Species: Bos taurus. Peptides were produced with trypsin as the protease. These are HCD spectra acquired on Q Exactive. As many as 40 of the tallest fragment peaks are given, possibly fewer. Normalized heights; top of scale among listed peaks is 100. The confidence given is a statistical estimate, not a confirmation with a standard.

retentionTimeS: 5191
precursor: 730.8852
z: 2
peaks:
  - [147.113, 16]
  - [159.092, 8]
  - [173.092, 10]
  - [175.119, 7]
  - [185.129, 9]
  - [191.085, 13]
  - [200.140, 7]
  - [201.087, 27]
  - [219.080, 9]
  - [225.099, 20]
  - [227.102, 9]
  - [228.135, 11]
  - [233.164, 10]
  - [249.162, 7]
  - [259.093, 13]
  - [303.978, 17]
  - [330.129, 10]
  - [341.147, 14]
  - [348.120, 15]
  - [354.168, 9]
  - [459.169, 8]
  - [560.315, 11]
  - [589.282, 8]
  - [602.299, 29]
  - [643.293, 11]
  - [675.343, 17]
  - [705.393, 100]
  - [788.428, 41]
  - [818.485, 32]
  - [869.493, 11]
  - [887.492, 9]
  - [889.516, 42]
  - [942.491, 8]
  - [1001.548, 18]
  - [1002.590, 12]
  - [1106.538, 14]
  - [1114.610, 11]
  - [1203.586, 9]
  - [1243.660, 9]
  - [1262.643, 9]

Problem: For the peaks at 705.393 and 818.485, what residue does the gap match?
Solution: The step is 113.092; leucine or isoleucine (L/I) has residue mass 113.084 and matches it.

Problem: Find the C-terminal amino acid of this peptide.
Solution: Lysine (K).

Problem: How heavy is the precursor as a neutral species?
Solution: Take the m/z, subtract 1.00728, multiply what remains by 2, and you get 1459.756 Da.

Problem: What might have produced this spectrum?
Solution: AEEELALPGGFLSK
ID confidence: very strong, 99%
Other contenders: none in contention

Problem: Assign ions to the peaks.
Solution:
ion	m/z
y1	147.113
y7	705.393
y8	818.485
y9	889.516
y10	1002.590
b2	201.087
b3	330.129
b4	459.169
b6	643.293
y11-NH3	1114.610
y12-NH3	1243.660
a2	173.092
int. LA	185.129
int. EE	259.093
Further peaks fit a co-eluting peptide: SMELNVLDSLNAR (2+, m/z 731.37): y1 175.119, b2 219.080, b3 348.120, y5 560.315, y6 675.343, y7 788.428, y8 887.492